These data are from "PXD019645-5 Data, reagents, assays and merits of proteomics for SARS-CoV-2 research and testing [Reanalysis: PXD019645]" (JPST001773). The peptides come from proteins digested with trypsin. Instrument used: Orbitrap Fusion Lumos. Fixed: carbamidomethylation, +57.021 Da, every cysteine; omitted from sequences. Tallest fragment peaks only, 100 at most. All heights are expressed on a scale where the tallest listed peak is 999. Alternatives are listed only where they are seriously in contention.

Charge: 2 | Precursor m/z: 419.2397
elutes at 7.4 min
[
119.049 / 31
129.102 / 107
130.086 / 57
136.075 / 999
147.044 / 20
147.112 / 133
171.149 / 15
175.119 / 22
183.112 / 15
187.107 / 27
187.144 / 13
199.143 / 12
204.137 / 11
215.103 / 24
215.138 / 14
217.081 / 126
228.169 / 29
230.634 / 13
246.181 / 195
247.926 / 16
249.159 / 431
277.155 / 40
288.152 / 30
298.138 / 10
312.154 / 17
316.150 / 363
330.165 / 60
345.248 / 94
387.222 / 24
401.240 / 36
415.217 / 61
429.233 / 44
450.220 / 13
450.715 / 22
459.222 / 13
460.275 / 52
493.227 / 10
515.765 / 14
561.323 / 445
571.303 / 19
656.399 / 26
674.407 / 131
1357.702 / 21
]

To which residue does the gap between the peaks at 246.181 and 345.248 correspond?
The step is 99.067; valine (V) has residue mass 99.068 and matches it.

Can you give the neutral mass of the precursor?
From (m/z − 1.00728) × 2 we get 836.465 Da.

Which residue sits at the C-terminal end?
Residue: lysine (K).

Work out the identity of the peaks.
mz,ion
147.112,y1 +K
246.181,y2 +V
345.248,y3 +V
460.275,y4 +D
561.323,y5 +T
674.407,y6 +I
277.155,b2 +YI
493.227,b4 +TD
129.102,y1-H2O
130.086,y1-NH3
228.169,y2-H2O
656.399,y6-H2O
249.159,a2
171.149,int. VV-CO
187.107,int. DV-CO
187.144,int. IT-CO
199.143,int. VV
215.103,int. DV
215.138,int. IT
217.081,int. TD
298.138,int. TDV-H2O
312.154,int. ITD-H2O
316.150,int. TDV
330.165,int. ITD
415.217,int. TDVV
429.233,int. ITDV
136.075,imm. Y

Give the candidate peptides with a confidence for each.
YITDVVK
How sure: 99%